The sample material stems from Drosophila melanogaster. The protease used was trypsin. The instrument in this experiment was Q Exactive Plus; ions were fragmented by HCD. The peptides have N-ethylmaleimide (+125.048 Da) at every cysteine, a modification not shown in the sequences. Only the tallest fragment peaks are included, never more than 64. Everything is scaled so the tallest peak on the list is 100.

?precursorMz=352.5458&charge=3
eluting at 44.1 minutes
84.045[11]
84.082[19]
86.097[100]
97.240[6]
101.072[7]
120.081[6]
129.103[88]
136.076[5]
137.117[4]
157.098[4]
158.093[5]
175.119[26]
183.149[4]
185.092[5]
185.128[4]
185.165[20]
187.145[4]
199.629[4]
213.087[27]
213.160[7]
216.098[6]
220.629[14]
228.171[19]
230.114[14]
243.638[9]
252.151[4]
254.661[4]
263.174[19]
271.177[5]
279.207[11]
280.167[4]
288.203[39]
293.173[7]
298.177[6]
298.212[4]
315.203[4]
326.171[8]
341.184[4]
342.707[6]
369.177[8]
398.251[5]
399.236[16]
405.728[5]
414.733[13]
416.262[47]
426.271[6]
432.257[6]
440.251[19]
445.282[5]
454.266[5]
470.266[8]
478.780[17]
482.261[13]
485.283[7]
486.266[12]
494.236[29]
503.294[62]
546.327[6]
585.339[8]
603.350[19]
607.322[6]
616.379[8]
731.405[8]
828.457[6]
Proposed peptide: VKPDISQLR
Match confidence: 0.99
Bonds covered: 8 of 8
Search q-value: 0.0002
Observed mass: 1054.616 Da
Stretches of unproven order: none
Ions assigned: 84.05 immonium Q-NH3, 84.08 immonium K-NH3, 86.10 immonium L/I, 101.07 immonium Q, 158.09 y1-NH3, 175.12 y1, 185.09 internal-PD-CO, 213.09 internal-PD, 216.10 internal-SQ, 220.63 b4^2, 228.17 b2, 243.64 y4-NH3^2, 252.15 y4^2, 271.18 y2-NH3, 288.20 y2, 326.17 internal-PDI, 341.18 internal-KPD, 398.25 y3-H2O, 399.24 y3-NH3, 405.73 y7-H2O^2, 414.73 y7^2, 416.26 y3, 432.26 b8-H2O^2, 440.25 b4, 454.27 internal-KPDI, 470.27 y8-NH3^2, 478.78 y8^2, 485.28 y4-H2O, 486.27 y4-NH3, 503.29 y4, 616.38 y5, 731.41 y6, 828.46 y7